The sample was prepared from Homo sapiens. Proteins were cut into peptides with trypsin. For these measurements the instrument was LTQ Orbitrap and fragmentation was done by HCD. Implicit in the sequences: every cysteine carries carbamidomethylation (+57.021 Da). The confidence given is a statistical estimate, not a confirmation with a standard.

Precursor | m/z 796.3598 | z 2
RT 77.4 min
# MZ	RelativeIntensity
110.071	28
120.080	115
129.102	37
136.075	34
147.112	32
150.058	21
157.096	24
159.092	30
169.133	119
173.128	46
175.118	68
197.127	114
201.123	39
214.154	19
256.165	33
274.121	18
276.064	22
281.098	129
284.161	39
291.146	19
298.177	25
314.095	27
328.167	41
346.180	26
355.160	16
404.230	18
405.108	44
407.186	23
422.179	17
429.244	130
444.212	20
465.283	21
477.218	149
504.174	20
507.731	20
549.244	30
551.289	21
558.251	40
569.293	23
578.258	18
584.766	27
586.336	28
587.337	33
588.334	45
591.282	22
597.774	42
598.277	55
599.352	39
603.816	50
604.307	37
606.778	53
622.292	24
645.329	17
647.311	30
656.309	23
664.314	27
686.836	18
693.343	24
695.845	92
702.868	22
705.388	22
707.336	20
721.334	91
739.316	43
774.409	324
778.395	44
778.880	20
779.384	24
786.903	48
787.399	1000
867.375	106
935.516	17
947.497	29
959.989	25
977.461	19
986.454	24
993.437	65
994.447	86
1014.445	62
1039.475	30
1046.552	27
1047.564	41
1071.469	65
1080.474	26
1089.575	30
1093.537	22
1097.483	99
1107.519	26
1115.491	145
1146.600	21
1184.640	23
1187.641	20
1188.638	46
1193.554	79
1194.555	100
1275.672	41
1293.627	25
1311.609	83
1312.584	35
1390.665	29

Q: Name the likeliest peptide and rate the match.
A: SGHPSCLQFTPVMM
How sure: secure, 99%
Other candidates: none close

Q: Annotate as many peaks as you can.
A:
ion	m/z
imm H	110.07
imm F	120.08
y1+	150.06
y2+	281.10
int TPV	298.18
int PVM	328.17
y4+	477.22
b9++	507.73
b10-H2O++	549.24
b10++	558.25
b11-H2O++	597.77
b11-H2O++ M+1	598.28
b11++	606.78
b12-H2O++	647.31
b12++	656.31
b7+	739.32
b8+	867.38
a9+	986.45
b9+	1014.45
b10-H2O+	1097.48
b10+	1115.49
b12+	1311.61

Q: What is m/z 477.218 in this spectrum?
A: m/z 477.218 is identified as y4+, representing the last 4 residues (PVMM), charge 1+.

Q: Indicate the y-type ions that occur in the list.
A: y1, y2 and y4.